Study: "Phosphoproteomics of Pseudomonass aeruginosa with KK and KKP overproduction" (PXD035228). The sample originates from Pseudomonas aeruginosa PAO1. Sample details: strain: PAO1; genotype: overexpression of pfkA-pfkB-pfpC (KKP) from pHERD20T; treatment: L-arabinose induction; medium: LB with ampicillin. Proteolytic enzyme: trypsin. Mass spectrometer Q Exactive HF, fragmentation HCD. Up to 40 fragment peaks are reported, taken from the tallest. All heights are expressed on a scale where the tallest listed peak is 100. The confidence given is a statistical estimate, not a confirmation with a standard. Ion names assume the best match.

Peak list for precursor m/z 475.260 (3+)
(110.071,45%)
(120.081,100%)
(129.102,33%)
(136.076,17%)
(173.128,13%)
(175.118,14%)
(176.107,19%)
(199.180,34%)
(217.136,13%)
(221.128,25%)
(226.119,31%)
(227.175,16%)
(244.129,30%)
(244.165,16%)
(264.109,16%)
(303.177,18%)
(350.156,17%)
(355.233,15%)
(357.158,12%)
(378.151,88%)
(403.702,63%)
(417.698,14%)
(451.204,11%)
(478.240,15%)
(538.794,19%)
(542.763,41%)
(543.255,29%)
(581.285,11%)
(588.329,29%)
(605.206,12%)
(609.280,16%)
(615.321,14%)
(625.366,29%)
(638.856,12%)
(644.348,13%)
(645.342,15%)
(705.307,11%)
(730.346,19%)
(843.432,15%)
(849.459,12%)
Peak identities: 120.081 is immonium F, 110.071 is immonium H, 129.102 is y1-H2O, 625.366 is y6, 588.329 is y11^2+, 221.128 is a2, 538.794 is y10^2+, 244.165 is y2, 638.856 is y12^2+, 849.459 is y8
Call: FTVNLSHPGNLPK
Reliability: 99%
Molecular formula: C65H102N18O18 | Calculated monoisotopic mass: 1422.7619 Da | Measured neutral mass: 1422.758 Da | Cleavage: one end was not made by the enzyme | Order not fixed by the main ion series: N4-L5, S6-H7, P8-L11, P12-K13